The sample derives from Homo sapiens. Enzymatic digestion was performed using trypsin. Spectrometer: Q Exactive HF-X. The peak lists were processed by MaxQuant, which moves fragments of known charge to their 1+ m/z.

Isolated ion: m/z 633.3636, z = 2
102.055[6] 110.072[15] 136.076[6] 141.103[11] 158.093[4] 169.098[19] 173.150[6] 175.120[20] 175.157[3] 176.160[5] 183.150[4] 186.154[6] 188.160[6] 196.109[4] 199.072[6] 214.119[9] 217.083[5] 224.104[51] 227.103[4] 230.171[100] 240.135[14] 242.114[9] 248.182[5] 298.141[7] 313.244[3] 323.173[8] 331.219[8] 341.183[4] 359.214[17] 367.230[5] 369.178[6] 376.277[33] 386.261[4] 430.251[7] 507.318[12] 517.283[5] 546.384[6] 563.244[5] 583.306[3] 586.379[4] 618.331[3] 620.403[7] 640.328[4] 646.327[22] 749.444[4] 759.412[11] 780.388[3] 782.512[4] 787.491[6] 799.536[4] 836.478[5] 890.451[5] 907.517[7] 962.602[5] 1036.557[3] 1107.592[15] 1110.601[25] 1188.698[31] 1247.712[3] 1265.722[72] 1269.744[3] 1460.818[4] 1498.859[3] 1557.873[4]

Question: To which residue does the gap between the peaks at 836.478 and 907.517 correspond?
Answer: The spacing comes out at 71.039. That corresponds to alanine (A), residue mass 71.037.

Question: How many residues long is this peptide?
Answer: Residue count: 7.

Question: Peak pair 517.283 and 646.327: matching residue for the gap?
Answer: Observed difference: 129.044. Matching residue: glutamate (E). Residue mass: 129.043.

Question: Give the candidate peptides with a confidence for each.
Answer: (tmt)-EASEIMK(tmt) 99%

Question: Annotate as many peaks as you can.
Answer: 102.055 imm(E); 230.171 intact tag; 331.219 a1; 359.214 b1; 376.277 y1; 430.251 b2; 507.318 y2; 517.283 b3; 618.331 a4; 620.403 y3; 646.327 b4; 749.444 y4; 759.412 b5; 836.478 y5; 890.451 b6; 907.517 y6; 1265.722 parent

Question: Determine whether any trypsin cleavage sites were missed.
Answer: None were missed.

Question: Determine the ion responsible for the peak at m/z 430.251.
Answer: m/z 430.251 is b2: the first 2 residues (EA), charge 1+.

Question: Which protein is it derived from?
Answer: MAP kinase-activated protein kinase 2 (MAPKAPK2, P49137), residues 162 to 168.